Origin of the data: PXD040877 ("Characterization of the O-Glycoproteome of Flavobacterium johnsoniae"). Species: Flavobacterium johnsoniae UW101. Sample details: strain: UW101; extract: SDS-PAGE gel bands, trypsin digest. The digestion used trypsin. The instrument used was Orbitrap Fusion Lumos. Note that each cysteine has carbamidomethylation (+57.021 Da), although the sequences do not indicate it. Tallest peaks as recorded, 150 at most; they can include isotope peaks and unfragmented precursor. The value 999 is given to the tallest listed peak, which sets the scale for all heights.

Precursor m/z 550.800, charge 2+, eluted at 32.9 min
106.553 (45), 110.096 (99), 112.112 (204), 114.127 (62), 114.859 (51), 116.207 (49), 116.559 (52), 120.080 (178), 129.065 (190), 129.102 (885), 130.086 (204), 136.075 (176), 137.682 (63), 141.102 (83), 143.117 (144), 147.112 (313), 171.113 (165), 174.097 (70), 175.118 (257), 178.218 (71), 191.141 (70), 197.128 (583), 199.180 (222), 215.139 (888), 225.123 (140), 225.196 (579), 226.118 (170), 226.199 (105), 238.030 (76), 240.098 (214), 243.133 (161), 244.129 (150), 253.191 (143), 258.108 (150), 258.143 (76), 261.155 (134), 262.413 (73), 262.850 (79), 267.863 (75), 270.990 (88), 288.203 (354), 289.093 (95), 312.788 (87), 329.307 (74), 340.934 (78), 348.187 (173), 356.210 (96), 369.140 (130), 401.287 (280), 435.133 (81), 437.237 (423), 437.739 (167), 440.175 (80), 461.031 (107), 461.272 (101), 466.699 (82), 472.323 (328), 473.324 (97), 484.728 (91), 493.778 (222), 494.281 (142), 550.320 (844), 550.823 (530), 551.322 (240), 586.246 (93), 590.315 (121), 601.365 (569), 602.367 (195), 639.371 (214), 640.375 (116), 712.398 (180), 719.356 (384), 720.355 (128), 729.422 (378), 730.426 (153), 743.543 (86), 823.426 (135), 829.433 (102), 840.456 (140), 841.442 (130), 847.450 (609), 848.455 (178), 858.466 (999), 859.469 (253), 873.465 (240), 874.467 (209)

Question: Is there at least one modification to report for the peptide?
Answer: None to report.

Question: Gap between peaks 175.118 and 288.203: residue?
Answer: The difference is 113.085, which corresponds to leucine or isoleucine (L/I), residue mass 113.084.

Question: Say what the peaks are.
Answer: 175.118: y1 | 288.203: y2 | 401.287: y3 | 472.323: y4 | 601.365: y5 | 729.422: y6 | 858.466: y7 | 243.133: b2 | 712.398: y6-NH3 | 356.210: y6-H2O++ | 840.456: y7-H2O | 841.442: y7-NH3 | 225.123: b2-H2O | 215.139: a2 | 473.324: y4 13C | 602.367: y5 13C | 730.426: y6 13C | 859.469: y7 13C

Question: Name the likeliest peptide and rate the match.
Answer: EIEQEALLR
Conf.: 99%

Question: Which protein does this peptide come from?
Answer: Lipoprotein (Fjoh_4478, A5FBE8), residues 117 to 125.

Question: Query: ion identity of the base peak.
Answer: m/z: 858.466 | Ion: y7 | Description: the last 7 residues (EQEALLR), charge 1+